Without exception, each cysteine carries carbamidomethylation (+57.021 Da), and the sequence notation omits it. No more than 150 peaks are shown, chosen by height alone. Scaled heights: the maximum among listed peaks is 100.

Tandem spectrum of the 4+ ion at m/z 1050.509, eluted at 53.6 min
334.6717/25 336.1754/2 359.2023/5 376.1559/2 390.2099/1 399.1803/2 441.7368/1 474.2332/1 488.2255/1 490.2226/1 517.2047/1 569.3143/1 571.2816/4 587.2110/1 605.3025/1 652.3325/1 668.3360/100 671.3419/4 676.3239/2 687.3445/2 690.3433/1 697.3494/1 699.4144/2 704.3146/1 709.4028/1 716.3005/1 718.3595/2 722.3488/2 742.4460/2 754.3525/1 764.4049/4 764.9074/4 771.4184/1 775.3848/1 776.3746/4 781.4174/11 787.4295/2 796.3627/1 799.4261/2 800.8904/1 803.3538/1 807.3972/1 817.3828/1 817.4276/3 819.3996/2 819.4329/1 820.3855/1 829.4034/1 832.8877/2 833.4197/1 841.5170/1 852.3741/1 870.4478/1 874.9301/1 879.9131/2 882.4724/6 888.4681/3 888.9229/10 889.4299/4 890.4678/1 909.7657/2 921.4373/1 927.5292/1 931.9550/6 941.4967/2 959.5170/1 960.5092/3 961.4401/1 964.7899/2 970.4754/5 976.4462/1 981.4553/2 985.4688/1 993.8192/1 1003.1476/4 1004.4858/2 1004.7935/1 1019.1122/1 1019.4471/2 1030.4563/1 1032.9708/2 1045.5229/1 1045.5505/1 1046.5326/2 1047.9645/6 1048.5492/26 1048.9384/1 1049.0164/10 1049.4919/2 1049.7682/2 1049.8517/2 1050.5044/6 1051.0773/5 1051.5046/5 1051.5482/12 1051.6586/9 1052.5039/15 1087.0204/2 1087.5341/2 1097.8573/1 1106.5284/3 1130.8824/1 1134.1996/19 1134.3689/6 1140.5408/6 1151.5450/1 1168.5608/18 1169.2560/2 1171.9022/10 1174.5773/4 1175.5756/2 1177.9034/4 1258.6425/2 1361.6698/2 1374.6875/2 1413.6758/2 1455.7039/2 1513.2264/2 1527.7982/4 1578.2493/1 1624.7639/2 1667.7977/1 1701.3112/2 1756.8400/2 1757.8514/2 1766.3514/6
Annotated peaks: y6 at 668.3360, y6++ at 334.6717, b20++ at 1168.5608, y7 at 781.4174, b15++ at 888.9229, parent++++ at 1050.5044, b30++ at 1766.3514, y8 at 882.4724, y3 at 359.2023, b30+++ at 1177.9034, b15++ isotope at 889.4299, y7-NH3 at 764.4049, y5 at 571.2816, y10 at 1174.5773, b28+++ at 1106.5284, b26++ at 1513.2264, b19++ at 1087.0204, y10 isotope at 1175.5756, b3 at 399.1803, b15-H2O++ at 879.9131, y12 at 1374.6875, b29-NH3++ at 1701.3112, y15-H2O++ at 874.9301, y9 at 1045.5229, y8++ at 441.7368, y4 at 474.2332, int(PQYTTV) at 690.3433
Ranked matches:
* NHFPSHYHSISEINLPGELYPQYTTVEYTLPPDPSR | probable, 90%
Modified residues: none | Formula: C192H276N48O59 | Explained intensity: 45% | Bond coverage: 13 of 35 | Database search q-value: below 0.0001 | Neutral mass: 4198.007 Da

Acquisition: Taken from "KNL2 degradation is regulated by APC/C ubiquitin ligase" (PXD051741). The sample under study is from Arabidopsis thaliana. Experimental condition: extract: IgG bead affinity purification, in-gel tryptic digest. The proteins were cleaved with trypsin. Instrument = maXis.